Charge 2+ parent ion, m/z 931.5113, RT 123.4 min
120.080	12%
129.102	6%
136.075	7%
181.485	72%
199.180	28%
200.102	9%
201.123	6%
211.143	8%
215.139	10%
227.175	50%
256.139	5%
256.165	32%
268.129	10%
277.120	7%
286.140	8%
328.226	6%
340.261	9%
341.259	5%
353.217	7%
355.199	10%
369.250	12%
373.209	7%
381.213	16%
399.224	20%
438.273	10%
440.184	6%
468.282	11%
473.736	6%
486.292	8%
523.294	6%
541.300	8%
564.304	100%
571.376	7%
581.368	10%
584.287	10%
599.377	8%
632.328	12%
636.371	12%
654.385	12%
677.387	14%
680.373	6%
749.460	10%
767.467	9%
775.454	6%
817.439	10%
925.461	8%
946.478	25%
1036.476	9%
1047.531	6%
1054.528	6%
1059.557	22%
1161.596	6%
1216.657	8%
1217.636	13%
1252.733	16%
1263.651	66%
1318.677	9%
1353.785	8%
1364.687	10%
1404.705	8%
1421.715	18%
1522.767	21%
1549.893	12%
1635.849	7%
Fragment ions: 584.29 [y4], 925.46 [y7 +NNL], 1263.65 [y10 +PLQ], 632.33 [y10²⁺], 1364.69 [y11 +T], 1421.72 [y12 +G], 1522.77 [y13 +T], 1635.85 [y14 +L], 227.18 [b2 +LL], 340.26 [b3 +L], 599.38 [b6 +TGT], 1036.48 [y8-NH3], 1404.71 [y12-NH3], 581.37 [b6-H2O], 199.18 [a2], 328.23 [LLT internal], 373.21 [LTGT internal], 680.37 [PLQNNL internal]
Proposed peptide: LLLTGTPLQNNLHELW 0.90
Modified residues: none | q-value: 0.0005 | Precursor neutral mass: 1861.008 Da | Cleavage: one end was not made by the enzyme | Stretches of unproven order: P7-Q9, N10-L12, H13-W16

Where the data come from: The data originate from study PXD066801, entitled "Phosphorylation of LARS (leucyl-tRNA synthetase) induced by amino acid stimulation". Organism(s): Homo sapiens. Conditions of this sample: strain: HEK293T; material: cells; genotype: overexpression of FLAG-tagged LARS; extract: anti-FLAG affinity purification, in-gel digest of LARS band. Protein cleavage by trypsin. Note that the instrument was Orbitrap Eclipse.